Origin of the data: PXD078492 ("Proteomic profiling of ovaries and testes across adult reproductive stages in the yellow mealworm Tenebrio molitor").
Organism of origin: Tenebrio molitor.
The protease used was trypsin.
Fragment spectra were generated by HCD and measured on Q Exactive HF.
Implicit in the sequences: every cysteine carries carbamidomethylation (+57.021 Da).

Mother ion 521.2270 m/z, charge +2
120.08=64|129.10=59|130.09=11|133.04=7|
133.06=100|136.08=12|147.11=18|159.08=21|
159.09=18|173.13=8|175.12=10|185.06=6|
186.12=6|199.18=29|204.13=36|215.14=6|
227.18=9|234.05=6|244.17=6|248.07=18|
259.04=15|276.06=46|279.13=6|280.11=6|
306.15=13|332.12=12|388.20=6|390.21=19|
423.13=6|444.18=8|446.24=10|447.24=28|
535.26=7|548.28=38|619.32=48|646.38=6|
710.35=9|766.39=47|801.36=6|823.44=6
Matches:
  DCFATGWGK - 0.99
Formula: C46H64N12O14S
Precursor mass error: +0.8 ppm
Share of listed intensity explained: 62%
Source protein: Phenoloxidase-activating factor 2 (GEV33_014636, A0A8J6H4W3)
Location: 313-321
Measured neutral mass: 1040.439 Da
Matched peaks: 147.11: y(1)+ | 204.13: y(2)+ | 390.21: y(3)+ | 447.24: y(4)+ | 548.28: y(5)+ | 619.32: y(6)+ | 766.39: y(7)+ | 276.06: b(2)+ | 423.13: b(3)+ | 129.10: y(1)-H2O+ | 130.09: y(1)-NH3+ | 186.12: y(2)-H2O+ | 248.07: a(2)+ | 159.08: internal TG | 120.08: imm. F | 133.04: imm. C(cam) | 159.09: imm. W